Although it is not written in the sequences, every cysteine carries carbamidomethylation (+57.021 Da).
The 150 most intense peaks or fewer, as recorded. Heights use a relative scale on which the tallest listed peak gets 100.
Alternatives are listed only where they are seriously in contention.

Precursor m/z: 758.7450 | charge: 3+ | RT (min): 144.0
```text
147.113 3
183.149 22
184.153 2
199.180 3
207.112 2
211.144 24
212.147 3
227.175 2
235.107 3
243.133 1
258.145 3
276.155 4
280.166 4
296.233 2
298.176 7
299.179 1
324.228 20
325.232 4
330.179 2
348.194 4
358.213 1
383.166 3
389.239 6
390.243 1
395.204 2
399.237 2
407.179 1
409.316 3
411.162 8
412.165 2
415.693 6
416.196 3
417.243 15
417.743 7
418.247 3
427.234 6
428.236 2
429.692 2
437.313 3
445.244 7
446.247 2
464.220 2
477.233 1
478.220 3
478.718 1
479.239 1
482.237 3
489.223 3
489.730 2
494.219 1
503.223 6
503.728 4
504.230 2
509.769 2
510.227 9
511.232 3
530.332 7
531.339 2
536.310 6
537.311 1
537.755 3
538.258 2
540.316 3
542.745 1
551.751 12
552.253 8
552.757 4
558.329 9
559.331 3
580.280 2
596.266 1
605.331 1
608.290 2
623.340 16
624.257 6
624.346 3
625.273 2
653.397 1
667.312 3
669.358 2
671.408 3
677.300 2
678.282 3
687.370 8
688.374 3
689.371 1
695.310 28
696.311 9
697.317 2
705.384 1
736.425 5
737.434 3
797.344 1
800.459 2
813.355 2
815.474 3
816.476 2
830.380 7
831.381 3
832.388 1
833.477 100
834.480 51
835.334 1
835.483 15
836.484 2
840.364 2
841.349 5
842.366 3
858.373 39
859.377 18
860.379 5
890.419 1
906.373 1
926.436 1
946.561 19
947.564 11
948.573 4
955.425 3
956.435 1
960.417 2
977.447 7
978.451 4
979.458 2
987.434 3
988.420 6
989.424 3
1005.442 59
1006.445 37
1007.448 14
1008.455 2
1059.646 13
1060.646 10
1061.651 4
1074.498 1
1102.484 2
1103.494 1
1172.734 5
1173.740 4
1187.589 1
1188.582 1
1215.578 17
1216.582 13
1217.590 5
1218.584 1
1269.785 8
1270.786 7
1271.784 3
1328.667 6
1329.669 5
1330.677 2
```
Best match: DTGHVNAYFPLLIPLSFLEK [99%]
Precursor error: +1.6 ppm; Backbone bonds with an ion: 15 of 19; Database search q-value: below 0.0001; From protein: Proline--tRNA ligase (proS, Q6MIW2); Protein positions: 60-79; Order not shown by the fragments: D1-H4, N6-A7
Explained peaks: {"833.48": "y7", "1005.44": "b9", "834.48": "y7 isotope", "858.37": "b8", "1006.45": "b9 isotope", "695.31": "b7", "211.14": "int. PL", "183.15": "int. PL-CO", "324.23": "int. PLL", "946.56": "y8", "859.38": "b8 isotope", "1215.58": "b11", "623.34": "y5", "835.48": "y7 2nd isotope", "417.24": "y7^2", "1007.45": "b9 2nd isotope", "1216.58": "b11 isotope", "1059.65": "y9", "551.75": "b10^2", "947.56": "y8 isotope", "1060.65": "y9 isotope", "558.33": "int. PLSFL", "510.23": "b5", "696.31": "b7 isotope", "552.25": "b10^2 isotope", "411.16": "b4", "1269.79": "y11", "687.37": "int. PLSFLE", "298.18": "int. PLS", "977.45": "a9", "445.24": "int. PLSF", "417.74": "y7^2 isotope", "1270.79": "y11 isotope", "830.38": "a8", "530.33": "y9^2", "389.24": "y3", "536.31": "y4", "988.42": "b9-NH3", "503.22": "b9^2", "1328.67": "b12", "1217.59": "b11 2nd isotope", "1329.67": "b12 isotope", "860.38": "b8 2nd isotope", "736.43": "y6", "1172.73": "y10", "841.35": "b8-NH3", "948.57": "y8 2nd isotope", "503.73": "b9^2 isotope", "280.17": "int. PLS-H2O", "276.16": "y2", "325.23": "int. PLL isotope", "978.45": "a9 isotope", "1061.65": "y9 2nd isotope", "1173.74": "y10 isotope", "348.19": "int. LSF", "552.76": "b10^2 2nd isotope", "688.37": "int. PLSFLE isotope", "815.47": "y7-H2O", "987.43": "b9-H2O", "667.31": "a7", "258.15": "y2-H2O", "831.38": "a8 isotope", "559.33": "int. PLSFL isotope", "212.15": "int. PL isotope", "624.35": "y5 isotope", "1271.78": "y11 2nd isotope", "437.31": "int. PLLI", "383.17": "a4", "678.28": "b7-NH3", "511.23": "b5 isotope", "989.42": "b9-NH3 isotope", "737.43": "y6 isotope", "418.25": "y7^2 2nd isotope", "235.11": "int. AY", "147.11": "y1", "482.24": "a5", "199.18": "int. LL-CO", "184.15": "int. PL-CO isotope", "840.36": "b8-H2O", "836.48": "y7 3rd isotope", "1008.46": "b9 3rd isotope", "677.30": "b7-H2O", "429.69": "b8^2", "412.17": "b4 isotope", "608.29": "b11^2", "697.32": "b7 2nd isotope", "1330.68": "b12 2nd isotope", "446.25": "int. PLSF isotope", "207.11": "int. AY-CO", "227.18": "int. LL", "330.18": "int. LSF-H2O", "1102.48": "b10", "504.23": "b9^2 2nd isotope", "979.46": "a9 2nd isotope", "816.48": "y7-H2O isotope", "395.20": "int. TGHV", "477.23": "int. SFLE", "390.24": "y3 isotope", "1074.50": "a10", "1103.49": "b10 isotope", "1187.59": "a11", "1188.58": "a11 isotope", "299.18": "int. PLS isotope", "243.13": "int. LE", "537.31": "y4 isotope", "542.75": "b10-H2O^2", "832.39": "a8 2nd isotope", "494.22": "b9-H2O^2", "358.21": "int. FPL", "605.33": "y5-H2O", "1218.58": "b11 3rd isotope"}

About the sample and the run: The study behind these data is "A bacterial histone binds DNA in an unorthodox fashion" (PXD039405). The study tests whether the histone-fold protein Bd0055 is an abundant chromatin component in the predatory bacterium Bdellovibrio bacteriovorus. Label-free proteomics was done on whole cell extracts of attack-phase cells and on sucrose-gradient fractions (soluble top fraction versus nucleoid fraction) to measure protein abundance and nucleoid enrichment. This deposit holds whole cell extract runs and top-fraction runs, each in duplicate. Experimental condition: organism: Bdellovibrio bacteriovorus; material: cells; extract: whole cell extract; method: Q Exactive, HCD, 120 min gradient. Proteins were subjected to digestion with trypsin. Fragmented by HCD.